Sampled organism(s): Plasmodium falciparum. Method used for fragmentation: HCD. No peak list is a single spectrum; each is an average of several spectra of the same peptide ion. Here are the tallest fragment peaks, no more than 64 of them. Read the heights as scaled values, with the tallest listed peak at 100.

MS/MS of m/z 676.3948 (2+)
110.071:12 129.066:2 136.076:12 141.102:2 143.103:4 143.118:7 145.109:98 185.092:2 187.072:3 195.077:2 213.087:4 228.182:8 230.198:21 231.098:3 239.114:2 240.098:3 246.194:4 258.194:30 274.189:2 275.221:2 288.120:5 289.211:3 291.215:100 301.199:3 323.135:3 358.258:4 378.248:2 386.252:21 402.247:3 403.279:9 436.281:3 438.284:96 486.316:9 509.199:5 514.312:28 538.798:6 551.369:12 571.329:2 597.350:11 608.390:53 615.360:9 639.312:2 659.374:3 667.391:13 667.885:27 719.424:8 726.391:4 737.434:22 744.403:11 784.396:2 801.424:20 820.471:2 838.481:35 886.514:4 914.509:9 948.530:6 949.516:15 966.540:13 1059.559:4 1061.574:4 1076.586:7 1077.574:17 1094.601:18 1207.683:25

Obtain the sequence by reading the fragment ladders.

At charge 2+, a precursor m/z of 676.3948 gives a neutral mass of 1350.775 Da.

The y ions, taken from the C-terminus, build up from water plus a proton (19.018):
y1 291.215: +272.197 = K(+144.10)
y2 438.284: +147.069 = F
y3 551.369: +113.085 = L/I
y4 608.390: +57.021 = G
y5 737.434: +129.044 = E
y6 838.481: +101.047 = T
y7 966.540: +128.059 = Q
y8 1094.601: +128.061 = Q
From the last y ion to the intact peptide (MH+): 257.18 = L/I with the terminal +144.10

b ladder (N-terminus first), start = proton (1.007):
b1 258.194: +257.187 = L/I with the terminal +144.10
b2 386.252: +128.058 = Q
b3 514.312: +128.060 = Q
b4 615.360: +101.048 = T
b5 744.403: +129.043 = E
b6 801.424: +57.021 = G
b7 914.509: +113.085 = L/I
b8 1061.574: +147.065 = F
The last b ion falls 272.20 short of MH+ minus water, which corresponds to K(+144.10)

Assigned peptide (itraq4)-IQQTEGIFK(itraq4), theoretical mass 1350.775 Da. These steps cannot tell L from I.

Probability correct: 0.99
Matched peaks: 145.109 cleaved tag | 187.072 internal EG | 213.087 internal TE-H2O | 230.198 a(1) | 231.098 internal TE | 258.194 b(1) | 274.189 y(1)-NH3 | 288.120 internal TEG | 291.215 y(1) | 358.258 a(2) | 386.252 b(2) | 438.284 y(2) | 486.316 a(3) | 514.312 b(3) | 538.798 y(8)-H2O++ | 551.369 y(3) | 597.350 b(4)-H2O | 608.390 y(4) | 615.360 b(4) | 667.391 p-H2O++ | 667.885 p-NH3++ | 719.424 y(5)-H2O | 726.391 b(5)-H2O | 737.434 y(5) | 744.403 b(5) | 784.396 b(6)-NH3 | 801.424 b(6) | 820.471 y(6)-H2O | 838.481 y(6) | 886.514 a(7) | 914.509 b(7) | 948.530 y(7)-H2O | 949.516 y(7)-NH3 | 966.540 y(7) | 1061.574 b(8) | 1076.586 y(8)-H2O | 1077.574 y(8)-NH3 | 1094.601 y(8)